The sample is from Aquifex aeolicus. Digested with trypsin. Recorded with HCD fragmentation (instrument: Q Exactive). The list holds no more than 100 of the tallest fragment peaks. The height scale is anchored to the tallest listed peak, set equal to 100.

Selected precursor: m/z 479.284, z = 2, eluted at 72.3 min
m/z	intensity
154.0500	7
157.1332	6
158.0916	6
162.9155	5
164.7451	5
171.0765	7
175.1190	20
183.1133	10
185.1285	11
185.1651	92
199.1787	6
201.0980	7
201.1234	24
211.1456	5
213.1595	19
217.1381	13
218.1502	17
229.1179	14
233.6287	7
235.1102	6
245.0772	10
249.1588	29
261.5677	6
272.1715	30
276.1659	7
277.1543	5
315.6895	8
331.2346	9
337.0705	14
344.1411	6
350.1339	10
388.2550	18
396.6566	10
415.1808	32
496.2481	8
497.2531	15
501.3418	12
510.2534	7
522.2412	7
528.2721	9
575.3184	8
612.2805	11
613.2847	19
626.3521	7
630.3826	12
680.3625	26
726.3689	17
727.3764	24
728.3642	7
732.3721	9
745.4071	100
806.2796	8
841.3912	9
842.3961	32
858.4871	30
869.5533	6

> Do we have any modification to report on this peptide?
Negative.

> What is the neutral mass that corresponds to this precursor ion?
By the relation M = (m/z − 1.00728) × 2, M is 956.553 Da.

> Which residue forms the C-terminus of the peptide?
It is lysine (K).

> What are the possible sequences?
VIDELGIAK (prob. 0.99)

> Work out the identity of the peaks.
218.1502 [y2], 331.2346 [y3], 388.2550 [y4], 501.3418 [y5], 630.3826 [y6], 315.6895 [y6^2], 745.4071 [y7], 858.4871 [y8], 213.1595 [b2], 201.1234 [y2-NH3], 185.1651 [a2], 415.1808 [internal DELG]